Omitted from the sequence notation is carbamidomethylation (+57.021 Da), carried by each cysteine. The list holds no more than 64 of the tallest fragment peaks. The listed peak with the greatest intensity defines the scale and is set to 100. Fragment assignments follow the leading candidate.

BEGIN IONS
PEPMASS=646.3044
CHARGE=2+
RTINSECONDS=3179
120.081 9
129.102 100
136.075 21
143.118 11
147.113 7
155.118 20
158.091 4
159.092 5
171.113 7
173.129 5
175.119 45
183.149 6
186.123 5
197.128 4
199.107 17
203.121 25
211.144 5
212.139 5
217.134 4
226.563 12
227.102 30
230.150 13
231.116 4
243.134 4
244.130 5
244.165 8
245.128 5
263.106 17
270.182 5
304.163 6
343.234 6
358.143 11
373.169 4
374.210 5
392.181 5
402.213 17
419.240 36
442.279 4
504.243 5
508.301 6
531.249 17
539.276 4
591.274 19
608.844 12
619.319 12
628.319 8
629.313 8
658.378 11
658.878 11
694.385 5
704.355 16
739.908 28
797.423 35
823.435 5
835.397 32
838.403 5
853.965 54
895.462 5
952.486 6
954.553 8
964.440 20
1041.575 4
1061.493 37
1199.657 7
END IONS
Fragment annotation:
y1: 175.119
y2: 304.163
y4: 504.243
y5: 591.274
y6: 704.355
y7: 835.397
y8: 964.440
y9: 1061.493
y9^2: 531.249
b2: 231.116
y1-NH3: 158.091
a2: 203.121
int(MPE): 358.143
Suggested sequence: VMPEMLSAEER (confidence 99%)
Modifications: none | Molecular formula: C53H90N14O19S2 | Calculated mass: 1290.5948 Da | Precursor error: -0.4 ppm | Cleavages seen: 8 of 10 | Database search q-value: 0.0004 | Protein: NADPH-dependent glutamate synthase beta chain-like oxidoreductase (Ferpe_2010, H9UEW4) | Organism: Fervidobacterium pennivorans | Measured neutral mass: 1290.594 Da | Order not shown by the fragments: V1-M2, A8-E9

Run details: Sample from Fervidobacterium pennivorans DSM 9078. enzyme=trypsin. Mass spectrometer used: Orbitrap Exploris 480.